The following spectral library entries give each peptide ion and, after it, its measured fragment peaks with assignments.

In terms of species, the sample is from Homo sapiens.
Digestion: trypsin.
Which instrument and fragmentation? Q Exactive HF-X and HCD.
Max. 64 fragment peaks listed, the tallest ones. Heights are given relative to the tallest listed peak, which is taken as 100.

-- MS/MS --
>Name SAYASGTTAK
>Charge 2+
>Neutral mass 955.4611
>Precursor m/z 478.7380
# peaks
  70.066; 15%
  72.081; 4%
  79.854; 3%
  84.045; 5%
  84.082; 23% (imm(K-NH3))
  86.097; 15%
  87.056; 5%
  88.040; 4%
  88.077; 4%
  101.072; 9%
  102.056; 7%
  104.071; 3%
  104.837; 3%
  105.064; 3%
  110.072; 16%
  112.087; 5%
  115.283; 3%
  129.102; 70% (y1-H2O)
  130.087; 9% (y1-NH3)
  131.082; 57% (a2)
  136.076; 100% (imm(Y))
  147.113; 20% (y1)
  159.077; 34% (b2)
  169.134; 6%
  175.119; 16%
  175.931; 3%
  183.113; 3%
  197.130; 3%
  197.955; 3%
  200.138; 3% (y2-H2O)
  201.123; 27% (y2-NH3)
  207.113; 21% (internal-AY-CO)
  218.149; 5% (y2)
  220.929; 7%
  225.817; 3%
  226.155; 4%
  235.106; 13% (internal-AY)
  244.165; 42%
  258.144; 5%
  259.262; 3%
  276.155; 3%
  315.196; 5%
  319.197; 6% (y3)
  322.139; 7% (b3)
  331.196; 4%
  390.694; 4% (y8-H2O^2+)
  415.231; 10%
  420.017; 3%
  427.886; 4%
  460.259; 13%
  469.792; 4%
  470.753; 13%
  539.239; 4%
  564.299; 26% (y6)
  594.254; 3%
  594.762; 4%
  603.270; 4%
  617.317; 5%
  635.338; 29% (y7)
  683.317; 3%
  708.327; 6%
  792.834; 3%
  798.401; 14% (y8)
  799.395; 3%
Conf.: almost certain, 99%

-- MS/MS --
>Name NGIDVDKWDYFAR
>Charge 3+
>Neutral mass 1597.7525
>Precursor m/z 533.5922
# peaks
  120.081; 17% (imm(F))
  127.051; 10%
  128.107; 23%
  129.102; 57%
  130.065; 10%
  136.076; 50% (imm(Y))
  143.118; 15%
  144.077; 19% (a2)
  149.075; 16%
  157.097; 34%
  159.091; 14% (imm(W))
  171.112; 9%
  172.072; 48% (b2)
  173.128; 42%
  175.119; 34% (y1)
  183.113; 9%
  187.107; 26%
  201.123; 26%
  205.100; 33%
  215.102; 8%
  223.107; 18%
  226.118; 26%
  233.095; 8%
  240.134; 18%
  243.079; 7%
  244.129; 21%
  246.156; 9% (y2)
  251.102; 10%
  260.106; 15%
  268.129; 7% (b3-NH3)
  285.155; 16% (b3)
  393.224; 16% (y3)
  402.282; 27%
  493.247; 14% (y7^2+)
  517.309; 22%
  550.761; 16% (y8^2+)
  556.288; 31% (y4)
  559.639; 8%
  590.649; 8%
  596.325; 39%
  596.651; 26%
  600.295; 9% (y9^2+)
  602.326; 7%
  610.859; 17%
  630.397; 15%
  634.329; 10%
  657.810; 42% (y10^2+)
  668.376; 7%
  671.314; 34% (y5)
  725.394; 45%
  742.863; 9% (y12^2+)
  748.354; 7%
  781.933; 34%
  786.925; 7%
  830.442; 14%
  838.955; 100%
  857.392; 49% (y6)
  880.487; 14%
  893.983; 11%
  894.472; 48%
  902.985; 72%
  908.464; 12%
  985.489; 8% (y7)
  1100.514; 10% (y8)
Conf.: almost certain, 99%

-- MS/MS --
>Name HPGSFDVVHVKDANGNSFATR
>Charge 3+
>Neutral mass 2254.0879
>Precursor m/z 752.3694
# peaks
  155.080; 7% (internal-PG)
  168.065; 14%
  173.091; 8% (internal-AT)
  175.119; 15% (y1)
  186.076; 18%
  187.143; 6%
  200.103; 5%
  204.086; 40%
  220.584; 10%
  235.118; 100% (b2)
  237.132; 9% (internal-VH)
  244.128; 8% (internal-KD)
  274.127; 9% (b3-H2O)
  315.163; 6%
  363.188; 5%
  420.197; 5%
  466.236; 8%
  479.731; 21% (b9-H2O^2+)
  488.735; 19% (b9^2+)
  504.206; 7% (internal-PGSFD)
  529.258; 7% (b10-H2O^2+)
  538.270; 5% (b10^2+)
  590.789; 11% (y11^2+)
  640.319; 8% (y12^2+)
  645.796; 5%
  651.321; 7% (b12-NH3^2+)
  701.006; 7%
  702.339; 7%
  706.681; 30% (y20^3+)
  707.675; 7%
  708.850; 17% (y13^2+)
  725.369; 20%
  740.343; 6% (b7)
  741.021; 11%
  742.340; 8%
  746.365; 58% (precursor-H2O^3+)
  747.689; 13%
  807.913; 12% (y15^2+)
  821.392; 18% (b8-H2O)
  822.382; 9%
  839.401; 22% (b8)
  866.411; 15% (y8)
  867.399; 8%
  876.414; 5%
  937.446; 23% (y9)
  958.451; 6% (b9-H2O)
  982.485; 5% (y18^2+)
  982.974; 10%
  1010.992; 35% (y19^2+)
  1020.501; 9%
  1029.534; 8%
  1051.009; 5% (y20-NH3^2+)
  1052.475; 34% (y10)
  1054.460; 6%
  1059.523; 38% (y20^2+)
  1079.570; 8%
  1163.541; 5% (y11-NH3)
  1180.569; 43% (y11)
  1279.641; 13% (y12)
  1280.624; 6%
  1300.674; 8%
  1416.677; 8%
  1868.347; 7%
  1869.017; 8%
Conf.: almost certain, 99%

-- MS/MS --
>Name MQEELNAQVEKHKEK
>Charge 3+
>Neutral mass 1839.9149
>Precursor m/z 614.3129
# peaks
  127.103; 11%
  129.103; 81% (y1-H2O)
  130.086; 17% (y1-NH3)
  136.076; 26%
  140.794; 13%
  147.113; 24% (y1)
  149.074; 100%
  156.606; 10%
  171.149; 30%
  175.119; 15%
  175.855; 11%
  199.144; 16%
  212.103; 10%
  221.141; 21%
  228.133; 12% (internal-LN)
  240.132; 23%
  241.082; 14% (internal-EE-H2O)
  243.079; 32% (b2-NH3)
  243.107; 17%
  244.164; 27%
  258.143; 19% (y2-H2O)
  259.093; 30% (internal-EE)
  260.107; 67% (b2)
  276.154; 28% (y2)
  300.203; 10%
  389.148; 16% (b3)
  420.022; 13%
  428.248; 24%
  520.248; 19%
  541.305; 23% (y4)
  548.797; 12%
  550.252; 15%
  558.623; 13%
  564.629; 14%
  564.959; 25%
  577.268; 39%
  597.302; 14%
  605.822; 33% (y10^2+)
  606.316; 20%
  662.366; 32% (y11^2+)
  717.886; 11% (y12-H2O^2+)
  718.369; 19% (y12-NH3^2+)
  726.886; 29% (y12^2+)
  773.382; 11%
  773.882; 13%
  782.395; 30% (y13-H2O^2+)
  782.898; 37% (y13-NH3^2+)
  786.415; 19%
  791.412; 92% (y13^2+)
  793.063; 14%
  794.326; 11%
  794.581; 11%
  798.444; 13% (y6)
  838.415; 12%
  846.926; 70% (y14-NH3^2+)
  855.435; 32% (y14^2+)
  897.511; 16% (y7)
  1025.577; 13% (y8)
  1028.499; 11%
  1210.624; 10%
  1409.492; 14%
  1412.461; 11%
  1857.417; 28%
  1858.014; 64%
Conf.: almost certain, 99%